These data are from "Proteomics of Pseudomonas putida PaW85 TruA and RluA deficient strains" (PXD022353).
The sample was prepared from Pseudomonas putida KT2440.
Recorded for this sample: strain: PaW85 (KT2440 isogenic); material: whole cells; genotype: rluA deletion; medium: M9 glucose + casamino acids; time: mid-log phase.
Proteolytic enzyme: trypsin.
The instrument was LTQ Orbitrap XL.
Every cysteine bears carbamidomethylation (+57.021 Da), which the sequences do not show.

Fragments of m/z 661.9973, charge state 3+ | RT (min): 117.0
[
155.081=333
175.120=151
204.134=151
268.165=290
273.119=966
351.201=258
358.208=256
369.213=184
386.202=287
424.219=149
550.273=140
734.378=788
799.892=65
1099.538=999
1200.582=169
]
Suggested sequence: TGNIMPGITPSSIHTSADGK
Probability: 90%
Mods: none; Monoisotopic mass: 1982.9731 Da; Matched intensity: 89%; Backbone bonds with an ion: 6 of 19; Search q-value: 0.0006; Protein's organism: Pseudomonas putida; Residues whose order the peaks leave open: T1-N3, P6-I8, P10-D18, G19-K20
What each peak is:
[
155.081=333 [int PG]
175.120=151 [?]
204.134=151 [y2]
268.165=290 [int PGI]
273.119=966 [b3]
351.201=258 [?]
358.208=256 [a4]
369.213=184 [int PGIT]
386.202=287 [b4]
424.219=149 [?]
550.273=140 [y11++]
734.378=788 [y15++]
799.892=65 [y16++]
1099.538=999 [y11]
1200.582=169 [y12]
]